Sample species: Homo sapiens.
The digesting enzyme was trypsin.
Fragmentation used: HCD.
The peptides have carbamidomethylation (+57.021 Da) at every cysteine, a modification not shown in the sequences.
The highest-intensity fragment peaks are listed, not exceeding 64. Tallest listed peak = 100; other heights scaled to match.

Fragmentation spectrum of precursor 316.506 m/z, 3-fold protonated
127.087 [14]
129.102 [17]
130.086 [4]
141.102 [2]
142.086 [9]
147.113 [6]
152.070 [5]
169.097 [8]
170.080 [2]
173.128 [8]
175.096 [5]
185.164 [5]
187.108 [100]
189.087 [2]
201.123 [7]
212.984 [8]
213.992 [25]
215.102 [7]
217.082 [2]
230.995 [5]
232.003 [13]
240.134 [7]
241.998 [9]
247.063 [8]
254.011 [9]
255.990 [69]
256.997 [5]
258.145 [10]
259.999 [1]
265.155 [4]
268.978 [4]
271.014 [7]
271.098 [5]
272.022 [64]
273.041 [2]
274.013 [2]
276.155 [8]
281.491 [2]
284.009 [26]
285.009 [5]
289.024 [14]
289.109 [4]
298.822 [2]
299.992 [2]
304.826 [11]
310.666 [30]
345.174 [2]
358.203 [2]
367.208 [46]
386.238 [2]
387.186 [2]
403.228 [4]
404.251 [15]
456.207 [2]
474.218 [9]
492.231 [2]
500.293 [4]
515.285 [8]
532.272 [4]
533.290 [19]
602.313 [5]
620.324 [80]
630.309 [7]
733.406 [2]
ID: DVLSEKEK (high, 99%)
Mods: none
Chemical formula: C40H70N10O16
Matched intensity: 51%
Species: Homo sapiens
Stretches of unproven order: D1-V2
Peak assignments: 147.113 [y1] | 276.155 [y2] | 404.251 [y3] | 533.290 [y4] | 620.324 [y5] | 310.666 [y5^2+] | 733.406 [y6] | 367.208 [y6^2+] | 215.102 [b2] | 129.102 [y1-H2O] | 130.086 [y1-NH3] | 258.145 [y2-H2O] | 386.238 [y3-H2O] | 515.285 [y4-H2O] | 602.313 [y5-H2O] | 358.203 [y6-H2O^2+] | 187.108 [a2] | 173.128 [internal-LS-CO] | 189.087 [internal-SE-CO] | 201.123 [internal-LS] | 217.082 [internal-SE] | 345.174 [internal-SEK] | 387.186 [internal-EKE] | 474.218 [internal-SEKE]